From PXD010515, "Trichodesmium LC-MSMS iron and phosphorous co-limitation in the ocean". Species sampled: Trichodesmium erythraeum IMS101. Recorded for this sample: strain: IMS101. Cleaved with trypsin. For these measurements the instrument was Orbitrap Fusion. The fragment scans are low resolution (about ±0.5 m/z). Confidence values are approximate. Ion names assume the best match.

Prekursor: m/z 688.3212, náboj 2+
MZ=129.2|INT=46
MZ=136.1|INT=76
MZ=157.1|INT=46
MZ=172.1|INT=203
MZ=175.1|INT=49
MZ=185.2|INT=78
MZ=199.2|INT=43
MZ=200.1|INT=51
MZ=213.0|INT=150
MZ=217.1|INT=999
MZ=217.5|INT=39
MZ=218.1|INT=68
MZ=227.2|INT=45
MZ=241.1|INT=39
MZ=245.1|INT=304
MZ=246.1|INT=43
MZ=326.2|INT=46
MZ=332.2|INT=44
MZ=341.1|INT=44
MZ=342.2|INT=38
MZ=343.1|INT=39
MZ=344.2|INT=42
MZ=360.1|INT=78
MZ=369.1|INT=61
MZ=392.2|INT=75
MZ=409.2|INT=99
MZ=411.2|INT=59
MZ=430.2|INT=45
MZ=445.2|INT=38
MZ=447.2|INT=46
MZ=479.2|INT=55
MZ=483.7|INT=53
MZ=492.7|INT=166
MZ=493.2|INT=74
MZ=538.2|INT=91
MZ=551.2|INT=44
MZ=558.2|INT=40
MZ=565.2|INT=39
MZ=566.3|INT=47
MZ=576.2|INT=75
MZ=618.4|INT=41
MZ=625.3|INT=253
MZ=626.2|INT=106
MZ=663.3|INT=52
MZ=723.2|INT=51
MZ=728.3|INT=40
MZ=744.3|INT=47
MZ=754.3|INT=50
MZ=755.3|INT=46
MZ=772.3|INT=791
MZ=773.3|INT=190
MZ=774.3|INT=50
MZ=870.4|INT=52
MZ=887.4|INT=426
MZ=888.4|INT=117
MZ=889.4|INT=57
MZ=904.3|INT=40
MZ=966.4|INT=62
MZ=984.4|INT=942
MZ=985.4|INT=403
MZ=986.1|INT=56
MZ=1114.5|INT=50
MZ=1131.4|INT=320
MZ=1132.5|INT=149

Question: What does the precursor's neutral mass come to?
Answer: Evaluating 2 × (m/z − 1.00728) gives 1374.628 Da.

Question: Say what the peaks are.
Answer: {"175.1": "y1", "409.2": "y3", "538.2": "y4", "625.3": "y5", "772.3": "y6", "887.4": "y7", "984.4": "y8", "492.7": "y8++", "1131.4": "y9", "566.3": "y9++", "245.1": "b2", "157.1": "y1-H2O", "754.3": "y6-H2O", "870.4": "y7-NH3", "966.4": "y8-H2O", "227.2": "b2-H2O", "217.1": "a2", "626.2": "y5 isotope", "773.3": "y6 isotope", "888.4": "y7 isotope", "985.4": "y8 isotope", "1132.5": "y9 isotope"}

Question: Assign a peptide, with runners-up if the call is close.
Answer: MIFPDFSEFSR, 0.99

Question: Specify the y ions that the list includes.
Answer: y1, y3, y4, y5, y6, y7, y8 and y9.

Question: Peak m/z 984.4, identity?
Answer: The ion observed at m/z 984.4 is y8. It represents the last 8 residues (PDFSEFSR), charge 1+.